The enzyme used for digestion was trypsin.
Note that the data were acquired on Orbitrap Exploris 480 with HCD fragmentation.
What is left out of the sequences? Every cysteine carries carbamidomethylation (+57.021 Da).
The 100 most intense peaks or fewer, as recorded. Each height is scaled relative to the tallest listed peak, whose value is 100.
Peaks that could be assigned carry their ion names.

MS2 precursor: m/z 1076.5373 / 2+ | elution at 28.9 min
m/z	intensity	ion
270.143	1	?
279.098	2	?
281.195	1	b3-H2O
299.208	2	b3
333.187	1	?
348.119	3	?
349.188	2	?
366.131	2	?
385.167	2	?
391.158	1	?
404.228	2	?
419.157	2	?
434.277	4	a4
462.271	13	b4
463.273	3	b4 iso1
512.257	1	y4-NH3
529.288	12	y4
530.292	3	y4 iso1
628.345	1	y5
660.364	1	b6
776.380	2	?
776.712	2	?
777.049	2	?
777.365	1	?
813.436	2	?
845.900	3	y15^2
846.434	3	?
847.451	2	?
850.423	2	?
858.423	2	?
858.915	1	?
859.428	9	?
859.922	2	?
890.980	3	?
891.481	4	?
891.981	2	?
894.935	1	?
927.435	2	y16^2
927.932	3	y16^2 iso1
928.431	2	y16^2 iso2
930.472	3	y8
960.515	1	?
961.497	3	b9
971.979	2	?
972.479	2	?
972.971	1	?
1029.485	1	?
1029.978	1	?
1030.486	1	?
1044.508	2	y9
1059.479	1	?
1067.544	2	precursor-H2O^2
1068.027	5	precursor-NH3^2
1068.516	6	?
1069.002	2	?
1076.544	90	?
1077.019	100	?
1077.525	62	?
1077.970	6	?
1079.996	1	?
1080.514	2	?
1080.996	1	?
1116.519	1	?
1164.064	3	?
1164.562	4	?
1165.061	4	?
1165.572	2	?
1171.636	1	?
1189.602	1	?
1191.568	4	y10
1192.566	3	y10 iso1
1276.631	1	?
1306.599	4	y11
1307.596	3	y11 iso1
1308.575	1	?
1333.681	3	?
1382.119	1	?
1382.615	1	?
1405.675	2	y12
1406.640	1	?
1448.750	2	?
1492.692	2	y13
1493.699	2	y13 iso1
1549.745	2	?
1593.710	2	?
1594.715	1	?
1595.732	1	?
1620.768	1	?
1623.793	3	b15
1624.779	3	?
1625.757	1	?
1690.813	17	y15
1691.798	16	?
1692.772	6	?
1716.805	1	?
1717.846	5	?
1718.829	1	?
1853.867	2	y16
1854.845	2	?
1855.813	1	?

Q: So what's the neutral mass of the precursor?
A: Evaluating 2 × (m/z − 1.00728) gives 2151.060 Da.

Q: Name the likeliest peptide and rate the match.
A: KGIYPTSVDFNGNMVPAWR
Chance of being right: 99%
Likely co-fragmented peptide: YDSAPATDGSGTALGWTVAWK, charge 2, m/z 1077.51; its peaks: 279.098 b2; 366.131 b3; 404.228 y3; 847.451 y7; 1333.681 y13; 1717.846 y17